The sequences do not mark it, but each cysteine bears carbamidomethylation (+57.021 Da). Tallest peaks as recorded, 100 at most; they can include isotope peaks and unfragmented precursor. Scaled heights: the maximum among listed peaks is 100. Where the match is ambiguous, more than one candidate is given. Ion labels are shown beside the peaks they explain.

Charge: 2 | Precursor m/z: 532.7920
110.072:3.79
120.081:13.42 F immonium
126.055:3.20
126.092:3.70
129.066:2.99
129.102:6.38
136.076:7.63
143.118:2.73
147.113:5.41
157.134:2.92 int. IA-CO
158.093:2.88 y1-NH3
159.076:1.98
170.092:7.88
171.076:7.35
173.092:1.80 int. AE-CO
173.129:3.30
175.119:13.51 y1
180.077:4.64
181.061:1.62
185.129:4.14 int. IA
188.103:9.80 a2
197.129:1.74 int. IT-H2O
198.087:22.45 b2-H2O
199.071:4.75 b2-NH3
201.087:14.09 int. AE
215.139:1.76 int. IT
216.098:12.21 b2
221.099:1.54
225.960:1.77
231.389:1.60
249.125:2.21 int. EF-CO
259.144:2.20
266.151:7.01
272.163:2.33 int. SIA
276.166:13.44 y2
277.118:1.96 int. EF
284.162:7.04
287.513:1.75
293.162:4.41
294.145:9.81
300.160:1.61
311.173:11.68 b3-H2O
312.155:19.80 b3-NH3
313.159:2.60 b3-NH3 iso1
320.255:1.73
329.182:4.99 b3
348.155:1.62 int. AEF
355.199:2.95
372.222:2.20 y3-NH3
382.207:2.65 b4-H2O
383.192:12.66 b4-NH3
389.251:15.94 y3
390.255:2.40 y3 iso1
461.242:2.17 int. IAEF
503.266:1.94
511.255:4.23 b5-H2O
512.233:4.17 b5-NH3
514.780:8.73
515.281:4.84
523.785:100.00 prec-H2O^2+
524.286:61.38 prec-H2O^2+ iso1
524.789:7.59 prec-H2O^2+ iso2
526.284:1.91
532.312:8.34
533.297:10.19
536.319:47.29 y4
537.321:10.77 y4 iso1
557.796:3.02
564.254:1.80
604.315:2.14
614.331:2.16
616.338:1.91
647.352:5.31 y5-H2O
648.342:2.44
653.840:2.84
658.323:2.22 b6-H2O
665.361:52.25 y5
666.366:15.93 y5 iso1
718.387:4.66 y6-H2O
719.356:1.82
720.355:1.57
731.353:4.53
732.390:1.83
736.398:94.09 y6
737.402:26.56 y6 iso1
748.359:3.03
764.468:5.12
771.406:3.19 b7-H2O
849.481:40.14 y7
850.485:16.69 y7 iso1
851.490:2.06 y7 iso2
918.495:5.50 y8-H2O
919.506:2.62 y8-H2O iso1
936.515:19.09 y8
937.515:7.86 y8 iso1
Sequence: QSIAEFITR (99%)
Modifications: none | Elemental formula: C47H77N13O15 | Precursor mass error: +3.0 ppm | Share of listed intensity explained: 81%

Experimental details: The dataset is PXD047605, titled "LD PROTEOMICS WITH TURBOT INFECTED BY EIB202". This sample is of Scophthalmus maximus origin. Recorded for this sample: material: liver lipid droplets; time: 48 hours post-injection; treatment: PBS injection (control). Protein digestion was performed with trypsin. Tandem mass spectra were obtained on Q Exactive HF by means of HCD fragmentation.